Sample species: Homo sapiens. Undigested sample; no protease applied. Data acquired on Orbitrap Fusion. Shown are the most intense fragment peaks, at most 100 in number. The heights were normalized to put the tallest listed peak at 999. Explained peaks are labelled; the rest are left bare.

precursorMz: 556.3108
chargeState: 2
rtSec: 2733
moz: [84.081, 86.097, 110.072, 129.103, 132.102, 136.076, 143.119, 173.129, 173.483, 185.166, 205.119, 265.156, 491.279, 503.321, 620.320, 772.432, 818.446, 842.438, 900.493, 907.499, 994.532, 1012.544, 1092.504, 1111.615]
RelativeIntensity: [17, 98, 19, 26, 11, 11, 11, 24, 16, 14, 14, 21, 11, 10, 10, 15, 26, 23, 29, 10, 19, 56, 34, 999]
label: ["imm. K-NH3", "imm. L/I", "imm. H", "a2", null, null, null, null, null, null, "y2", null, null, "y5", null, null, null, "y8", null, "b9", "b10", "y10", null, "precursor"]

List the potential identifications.
VGIDSHGKLSV (0.99)

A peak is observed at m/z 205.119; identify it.
mz=205.119; ion=y2; description=the last 2 residues (SV), charge 1+

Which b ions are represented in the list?
b9 and b10.

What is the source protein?
Mediator of RNA polymerase II transcription subunit 16 (MED16, Q9Y2X0), residues 444 to 454.

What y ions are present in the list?
y2, y5, y8 and y10.